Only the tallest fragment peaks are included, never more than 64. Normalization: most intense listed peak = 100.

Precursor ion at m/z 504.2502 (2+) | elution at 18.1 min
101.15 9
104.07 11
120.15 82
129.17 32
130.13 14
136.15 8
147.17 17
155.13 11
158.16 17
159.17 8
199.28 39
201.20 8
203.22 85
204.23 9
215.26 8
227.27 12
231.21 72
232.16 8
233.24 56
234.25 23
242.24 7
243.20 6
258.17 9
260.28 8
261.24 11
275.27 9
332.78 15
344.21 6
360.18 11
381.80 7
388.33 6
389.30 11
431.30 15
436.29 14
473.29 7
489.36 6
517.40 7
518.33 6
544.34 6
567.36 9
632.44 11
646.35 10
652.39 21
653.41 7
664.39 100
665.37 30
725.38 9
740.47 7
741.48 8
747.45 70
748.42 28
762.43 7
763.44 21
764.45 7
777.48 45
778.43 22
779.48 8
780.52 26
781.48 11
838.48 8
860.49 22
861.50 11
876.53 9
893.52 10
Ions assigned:
y6: 664.39
a2: 203.22
b2: 231.21
y7: 777.48
y1-H2O: 129.17
y6 iso1: 665.37
y2: 234.25
y7 iso1: 778.43
y1: 147.17
y6++: 332.78
y4: 436.29
y7++: 389.30
y6-H2O: 646.35
y5: 567.36
y8: 876.53
b3: 344.21
a5: 544.34
Match: MVLPMSDSK 0.99
Theoretical neutral mass: 1006.4827 Da | Intensity explained: 42% | Source protein: Peptidase (Nmar_0333, A9A445) | Species: Nitrosopumilus maritimus | Neutral mass: 1006.486 Da | Residues the ladder does not order: S6-D7

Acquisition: The sample under study is from Nitrosopumilus maritimus SCM1. Recorded for this sample: strain: SCM1; material: whole cells; medium: trace metal clean medium with 1 mM ammonia. Digestion: trypsin. Acquisition instrument: Orbitrap Fusion. Fragments were measured at unit resolution, so match them within 0.5 m/z.